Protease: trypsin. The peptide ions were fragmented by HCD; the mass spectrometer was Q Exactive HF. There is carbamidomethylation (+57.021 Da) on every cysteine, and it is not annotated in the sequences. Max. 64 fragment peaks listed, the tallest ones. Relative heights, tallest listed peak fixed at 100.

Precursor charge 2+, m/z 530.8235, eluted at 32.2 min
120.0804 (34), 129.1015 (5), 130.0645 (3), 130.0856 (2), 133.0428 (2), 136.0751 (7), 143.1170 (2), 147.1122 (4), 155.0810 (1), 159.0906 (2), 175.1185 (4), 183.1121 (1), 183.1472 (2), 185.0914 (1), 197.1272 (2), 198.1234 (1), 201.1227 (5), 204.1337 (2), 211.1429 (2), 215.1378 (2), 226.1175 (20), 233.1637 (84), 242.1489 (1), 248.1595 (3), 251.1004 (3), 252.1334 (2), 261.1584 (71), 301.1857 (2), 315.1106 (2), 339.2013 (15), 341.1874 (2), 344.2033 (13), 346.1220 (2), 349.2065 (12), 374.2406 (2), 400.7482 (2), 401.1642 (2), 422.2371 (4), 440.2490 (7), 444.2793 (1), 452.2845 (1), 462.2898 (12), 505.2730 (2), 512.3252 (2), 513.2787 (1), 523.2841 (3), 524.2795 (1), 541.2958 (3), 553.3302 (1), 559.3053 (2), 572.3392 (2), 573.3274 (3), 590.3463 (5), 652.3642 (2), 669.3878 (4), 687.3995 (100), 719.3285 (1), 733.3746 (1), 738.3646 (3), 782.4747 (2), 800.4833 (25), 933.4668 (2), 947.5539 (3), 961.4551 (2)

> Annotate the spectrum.
y1 (147.1122), y2 (248.1595), y3 (349.2065), y4 (462.2898), y5 (590.3463), y6 (687.3995), y6 2+ (344.2033), y7 (800.4833), y7 2+ (400.7482), y8 (947.5539), b2 (261.1584), b3 (374.2406), y1-H2O (129.1015), y1-NH3 (130.0856), y4-H2O (444.2793), y5-H2O (572.3392), y6-H2O (669.3878), y7-H2O (782.4747), a2 (233.1637), internal IP-CO (183.1472), internal IT-H2O (197.1272), internal PQ-CO (198.1234), internal IP (211.1429), internal IT (215.1378), internal PQ (226.1175), internal QI (242.1489), internal IPQ (339.2013), internal PQIT (440.2490), internal IPQI (452.2845), internal PQITT (541.2958), immonium F (120.0804)

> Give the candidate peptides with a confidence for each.
- LFIPQITTK: firm, 99%

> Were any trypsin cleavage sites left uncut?
It has none.

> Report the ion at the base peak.
What appears at m/z 687.3995 is y6, namely the last 6 residues (PQITTK), charge 1+.

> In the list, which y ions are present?
y1, y2, y3, y4, y5, y6, y7 and y8.